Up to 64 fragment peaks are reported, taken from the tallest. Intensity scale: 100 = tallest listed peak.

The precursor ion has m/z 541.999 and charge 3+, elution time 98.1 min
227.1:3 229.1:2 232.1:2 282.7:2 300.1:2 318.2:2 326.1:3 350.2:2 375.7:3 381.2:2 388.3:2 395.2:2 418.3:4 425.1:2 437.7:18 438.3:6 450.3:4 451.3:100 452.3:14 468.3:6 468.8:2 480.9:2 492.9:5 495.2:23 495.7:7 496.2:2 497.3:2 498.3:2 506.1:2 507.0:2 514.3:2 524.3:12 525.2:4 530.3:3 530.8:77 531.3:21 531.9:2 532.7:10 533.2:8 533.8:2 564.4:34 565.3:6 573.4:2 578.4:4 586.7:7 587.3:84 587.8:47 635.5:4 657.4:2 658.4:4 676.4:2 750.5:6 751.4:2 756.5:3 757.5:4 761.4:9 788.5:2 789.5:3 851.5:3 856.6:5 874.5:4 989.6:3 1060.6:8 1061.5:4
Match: (+304.21)-LDDLIDAIK(+304.21) 99%
PTMs: a TMTpro tag on the N-terminus and a TMTpro tag on K9
Chemical formula: C61[13C]14H128N12[15N]4O22
Calculated mass: 1622.9740 Da
Bond coverage: 7 of 8
Protein: ATP-dependent Clp protease ATP-binding subunit ClpA (KY5_6969c, A0A291QKD4)
Species: Streptomyces formicae
Measured neutral mass: 1622.975 Da
Fragment ions: y1 = 451.3 | y2 = 564.4 | y3 = 635.5 | y4 = 750.5 | y4²⁺ = 375.7 | b1 = 418.3 | b2 = 533.2 | b4 = 761.4 | b5 = 874.5 | b5²⁺ = 437.7 | b6 = 989.6 | b6²⁺ = 495.2 | b7 = 1060.6 | b7²⁺ = 530.8 | b8²⁺ = 587.3 | b5-H2O = 856.6 | b8-H2O²⁺ = 578.4 | y1 M+1 = 452.3 | y2 M+1 = 565.3 | y4 M+1 = 751.4 | b7 M+1 = 1061.5

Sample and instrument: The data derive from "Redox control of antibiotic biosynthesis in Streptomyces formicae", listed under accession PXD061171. Taxonomy: Streptomyces formicae. Experimental condition: material: whole-cell biomass; medium: SFM agar; time: 5 days growth. Proteolysis was carried out with trypsin. Instrument = Orbitrap Eclipse; fragmentation = CID. Fragment m/z values are accurate only to about 0.5.